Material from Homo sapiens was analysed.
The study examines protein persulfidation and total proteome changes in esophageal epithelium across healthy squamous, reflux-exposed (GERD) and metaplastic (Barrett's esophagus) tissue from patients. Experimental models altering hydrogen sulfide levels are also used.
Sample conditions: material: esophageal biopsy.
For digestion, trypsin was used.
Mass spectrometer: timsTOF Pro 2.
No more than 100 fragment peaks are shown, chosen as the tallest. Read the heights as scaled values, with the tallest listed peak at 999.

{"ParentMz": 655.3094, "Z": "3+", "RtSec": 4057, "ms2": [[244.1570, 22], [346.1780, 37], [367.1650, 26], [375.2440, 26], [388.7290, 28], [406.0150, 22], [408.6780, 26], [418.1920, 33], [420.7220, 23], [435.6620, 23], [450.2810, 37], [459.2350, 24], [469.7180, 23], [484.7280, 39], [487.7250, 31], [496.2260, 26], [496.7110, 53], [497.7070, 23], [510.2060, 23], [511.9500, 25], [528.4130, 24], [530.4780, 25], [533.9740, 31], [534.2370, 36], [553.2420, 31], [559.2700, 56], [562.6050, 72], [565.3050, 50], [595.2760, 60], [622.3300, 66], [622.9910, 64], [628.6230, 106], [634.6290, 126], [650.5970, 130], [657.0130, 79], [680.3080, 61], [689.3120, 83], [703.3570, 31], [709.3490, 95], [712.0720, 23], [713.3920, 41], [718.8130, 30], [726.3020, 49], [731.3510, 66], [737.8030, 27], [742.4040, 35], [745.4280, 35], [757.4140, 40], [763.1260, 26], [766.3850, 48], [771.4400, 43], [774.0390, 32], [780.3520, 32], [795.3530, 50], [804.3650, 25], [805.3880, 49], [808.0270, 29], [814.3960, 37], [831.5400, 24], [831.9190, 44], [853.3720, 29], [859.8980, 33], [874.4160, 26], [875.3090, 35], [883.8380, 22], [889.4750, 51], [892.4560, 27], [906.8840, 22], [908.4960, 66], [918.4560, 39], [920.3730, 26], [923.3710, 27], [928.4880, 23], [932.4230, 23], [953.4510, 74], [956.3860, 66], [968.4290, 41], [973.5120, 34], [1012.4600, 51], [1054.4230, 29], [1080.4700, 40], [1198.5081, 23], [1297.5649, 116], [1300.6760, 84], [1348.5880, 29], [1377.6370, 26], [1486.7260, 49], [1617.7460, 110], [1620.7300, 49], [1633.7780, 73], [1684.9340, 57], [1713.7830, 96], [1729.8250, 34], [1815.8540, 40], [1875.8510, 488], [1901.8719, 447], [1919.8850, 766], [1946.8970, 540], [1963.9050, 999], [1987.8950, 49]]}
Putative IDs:
1) TDLEKDIISDTSGDFRK with an aluminium ion in place of three protons (+23.958 Da) (unlocalised): tentative
Ion assignments: y3+ = 450.28, y4+ = 565.31, y5+ = 622.33, y6+ = 709.35, y9+ = 1012.46, y12+ = 1377.64, y12++ = 689.31, y15++ = 874.42, b6+ = 726.30, y6-H2O++ = 346.18, y12-H2O++ = 680.31, y14-NH3+ = 1617.75, y15-H2O+ = 1729.83, p+ = 1963.91